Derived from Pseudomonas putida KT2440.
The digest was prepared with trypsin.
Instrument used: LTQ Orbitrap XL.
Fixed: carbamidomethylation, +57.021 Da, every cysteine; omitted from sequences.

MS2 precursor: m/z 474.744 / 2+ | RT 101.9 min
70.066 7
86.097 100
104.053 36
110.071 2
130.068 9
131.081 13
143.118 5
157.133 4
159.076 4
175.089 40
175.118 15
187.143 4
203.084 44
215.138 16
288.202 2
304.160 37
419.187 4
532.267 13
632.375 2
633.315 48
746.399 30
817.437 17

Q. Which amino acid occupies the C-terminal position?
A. R, that is, arginine.

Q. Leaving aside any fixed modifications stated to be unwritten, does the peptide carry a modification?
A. The answer is no.

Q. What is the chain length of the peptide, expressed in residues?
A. 8 residues.

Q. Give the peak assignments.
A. 175.118 = y1+ +R, 304.160 = y2+ +E, 419.187 = y3+ +D, 532.267 = y4+ +L, 633.315 = y5+ +T, 746.399 = y6+ +I, 817.437 = y7+ +A, 203.084 = b2+ +MA, 175.089 = a2+, 187.143 = internal IT-CO, 215.138 = internal IT, 86.097 = L/I immonium, 104.053 = M immonium

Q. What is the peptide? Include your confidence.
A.
1. MAITLDER (99%)

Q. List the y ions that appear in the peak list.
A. y1, y2, y3, y4, y5, y6 and y7.

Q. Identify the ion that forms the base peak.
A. m/z 86.097 is identified as L/I immonium, representing the immonium ion of leucine or isoleucine.

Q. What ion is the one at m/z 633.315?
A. The ion at m/z 633.315 is y5+, corresponding to the last 5 residues (TLDER), charge 1+.

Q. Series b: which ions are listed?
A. b2.